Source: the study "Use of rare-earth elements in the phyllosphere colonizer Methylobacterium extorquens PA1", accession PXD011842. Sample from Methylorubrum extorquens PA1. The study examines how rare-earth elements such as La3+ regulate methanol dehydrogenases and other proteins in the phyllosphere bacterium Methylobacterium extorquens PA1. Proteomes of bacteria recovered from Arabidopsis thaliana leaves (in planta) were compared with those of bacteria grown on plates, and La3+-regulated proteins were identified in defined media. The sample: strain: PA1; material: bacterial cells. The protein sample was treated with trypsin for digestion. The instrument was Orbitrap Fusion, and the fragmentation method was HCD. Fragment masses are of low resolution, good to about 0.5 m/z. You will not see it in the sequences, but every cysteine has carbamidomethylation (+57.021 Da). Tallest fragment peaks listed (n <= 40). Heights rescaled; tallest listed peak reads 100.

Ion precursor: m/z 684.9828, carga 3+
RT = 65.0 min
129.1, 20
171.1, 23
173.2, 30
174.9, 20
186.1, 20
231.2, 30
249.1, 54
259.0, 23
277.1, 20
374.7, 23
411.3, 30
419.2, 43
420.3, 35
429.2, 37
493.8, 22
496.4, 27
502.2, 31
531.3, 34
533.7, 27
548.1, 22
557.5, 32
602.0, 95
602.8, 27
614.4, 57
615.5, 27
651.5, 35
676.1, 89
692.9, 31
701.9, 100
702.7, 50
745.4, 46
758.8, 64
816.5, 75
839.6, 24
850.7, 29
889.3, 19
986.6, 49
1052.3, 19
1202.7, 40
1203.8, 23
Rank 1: EFCTITVTDGIAMGHGGMR
How sure: firm, 99%
PTMs: only the fixed ones | Elemental formula: C85H137N25O28S3 | Calculated mass: 2051.9227 Da | Error: +1.9 ppm | Bonds covered: 11 of 18 | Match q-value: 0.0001 | Source protein: Dihydroxy-acid dehydratase (ilvD, A0A1P8QVI2) | Species: Methylorubrum extorquens
Peaks accounted for:
420.3: y4
557.5: y5
614.4: y6
745.4: y7
816.5: y8
986.6: y10
493.8: y10^2
1202.7: y12
602.0: y12^2
651.5: y13^2
701.9: y14^2
758.8: y15^2
889.3: y17^2
419.2: b3-H2O
615.5: y6 isotope
1203.8: y12 isotope